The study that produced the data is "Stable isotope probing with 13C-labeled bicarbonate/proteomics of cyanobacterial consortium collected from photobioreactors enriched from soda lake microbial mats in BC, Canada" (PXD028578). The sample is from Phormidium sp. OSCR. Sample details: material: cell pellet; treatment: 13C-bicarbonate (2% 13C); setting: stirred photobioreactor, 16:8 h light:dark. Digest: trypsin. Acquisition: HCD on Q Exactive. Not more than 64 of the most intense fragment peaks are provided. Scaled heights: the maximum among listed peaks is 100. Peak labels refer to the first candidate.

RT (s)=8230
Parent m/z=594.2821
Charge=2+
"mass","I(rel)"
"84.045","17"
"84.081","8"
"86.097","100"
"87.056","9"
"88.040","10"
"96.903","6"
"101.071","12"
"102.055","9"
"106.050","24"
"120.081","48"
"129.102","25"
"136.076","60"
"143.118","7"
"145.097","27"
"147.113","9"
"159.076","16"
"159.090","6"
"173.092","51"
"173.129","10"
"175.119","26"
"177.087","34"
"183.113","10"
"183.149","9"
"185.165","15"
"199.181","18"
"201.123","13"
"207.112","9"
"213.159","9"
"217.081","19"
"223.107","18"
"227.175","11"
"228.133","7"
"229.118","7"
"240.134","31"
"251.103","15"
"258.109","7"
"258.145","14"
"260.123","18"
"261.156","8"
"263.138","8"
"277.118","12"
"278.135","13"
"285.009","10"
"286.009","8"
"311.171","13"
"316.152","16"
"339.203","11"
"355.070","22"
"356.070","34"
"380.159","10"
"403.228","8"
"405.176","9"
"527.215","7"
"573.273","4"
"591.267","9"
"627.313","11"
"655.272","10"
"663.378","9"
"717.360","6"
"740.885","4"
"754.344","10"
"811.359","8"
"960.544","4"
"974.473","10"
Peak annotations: 106.050 is y1, 177.087 is y2, 278.135 is y3, 251.103 is b2, 527.215 is b4, 655.272 is b5, 754.344 is b6, 811.359 is b7, 88.040 is y1-H2O, 159.076 is y2-H2O, 260.123 is y3-H2O, 380.159 is b3-H2O, 223.107 is a2, 240.134 is int(GVT-H2O), 258.145 is int(GVT), 405.176 is int(FEQ), 84.045 is imm E-H2O, 101.071 is imm Q, 102.055 is imm E, 120.081 is imm F, 136.076 is imm Y
Hits:
  YSFEQVGVTAS 99%
Molecular formula: C53H78N12O19 | Theoretical neutral mass: 1186.5506 Da | Precursor mass error: -0.8 ppm | Share of listed intensity explained: 39% | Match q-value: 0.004 | Precursor neutral mass: 1186.550 Da